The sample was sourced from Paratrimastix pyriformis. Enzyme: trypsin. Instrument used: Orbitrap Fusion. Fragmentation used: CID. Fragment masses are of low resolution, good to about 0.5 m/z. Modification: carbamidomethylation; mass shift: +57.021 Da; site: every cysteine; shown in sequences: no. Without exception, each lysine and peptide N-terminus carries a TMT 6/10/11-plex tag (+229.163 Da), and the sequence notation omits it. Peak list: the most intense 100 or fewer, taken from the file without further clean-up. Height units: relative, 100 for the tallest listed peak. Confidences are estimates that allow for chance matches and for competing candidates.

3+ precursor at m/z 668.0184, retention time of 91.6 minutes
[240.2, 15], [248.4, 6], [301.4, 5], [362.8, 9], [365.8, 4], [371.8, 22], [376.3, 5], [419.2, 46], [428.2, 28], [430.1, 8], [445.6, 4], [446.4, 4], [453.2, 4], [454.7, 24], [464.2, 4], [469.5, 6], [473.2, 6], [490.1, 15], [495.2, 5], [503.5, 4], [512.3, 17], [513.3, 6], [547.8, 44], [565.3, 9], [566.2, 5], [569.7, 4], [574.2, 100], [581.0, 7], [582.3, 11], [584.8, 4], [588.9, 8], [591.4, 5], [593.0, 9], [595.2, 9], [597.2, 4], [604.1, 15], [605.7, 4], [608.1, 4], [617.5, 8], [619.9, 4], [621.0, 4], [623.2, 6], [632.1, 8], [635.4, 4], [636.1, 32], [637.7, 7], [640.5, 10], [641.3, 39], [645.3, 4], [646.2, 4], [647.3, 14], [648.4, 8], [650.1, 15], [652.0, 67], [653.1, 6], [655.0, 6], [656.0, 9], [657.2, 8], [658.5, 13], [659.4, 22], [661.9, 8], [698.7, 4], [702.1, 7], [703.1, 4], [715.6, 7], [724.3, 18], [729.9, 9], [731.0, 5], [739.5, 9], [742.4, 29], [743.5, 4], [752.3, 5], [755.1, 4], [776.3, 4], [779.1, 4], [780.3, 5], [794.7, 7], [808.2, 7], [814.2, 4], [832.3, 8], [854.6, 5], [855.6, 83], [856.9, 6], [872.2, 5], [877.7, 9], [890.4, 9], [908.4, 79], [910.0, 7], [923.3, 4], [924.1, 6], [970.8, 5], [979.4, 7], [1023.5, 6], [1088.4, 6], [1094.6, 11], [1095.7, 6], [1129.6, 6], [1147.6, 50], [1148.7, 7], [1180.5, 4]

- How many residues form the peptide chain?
  Number of residues: 16.

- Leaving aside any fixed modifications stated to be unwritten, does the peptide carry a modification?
  No, nothing to report.

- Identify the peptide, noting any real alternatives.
  ALVQTLPAAPTQSCCR, probability 0.99

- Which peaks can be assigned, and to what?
  301.4 → b1
371.8 → b5++
454.7 → y7++
490.1 → y8++
495.2 → y3
512.3 → b8++
547.8 → b9++
565.3 → y10-H2O++ or y4-NH3
574.2 → y10++
582.3 → y4
647.3 → b11++
742.4 → b5
743.5 → b5 isotope
855.6 → b6
890.4 → y7-H2O
908.4 → y7
979.4 → y8
1094.6 → b9
1095.7 → b9 isotope
1147.6 → y10
1148.7 → y10 isotope

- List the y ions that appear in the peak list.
  y3, y4, y7, y8 and y10.

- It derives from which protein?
  tRNA:m(4)X modification enzyme TRM13 (PAPYR_3968, A0ABQ8UL32), residues 451 to 466.

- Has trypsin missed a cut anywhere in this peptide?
  The peptide contains none.

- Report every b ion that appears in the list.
  b1, b5, b6, b8, b9 and b11.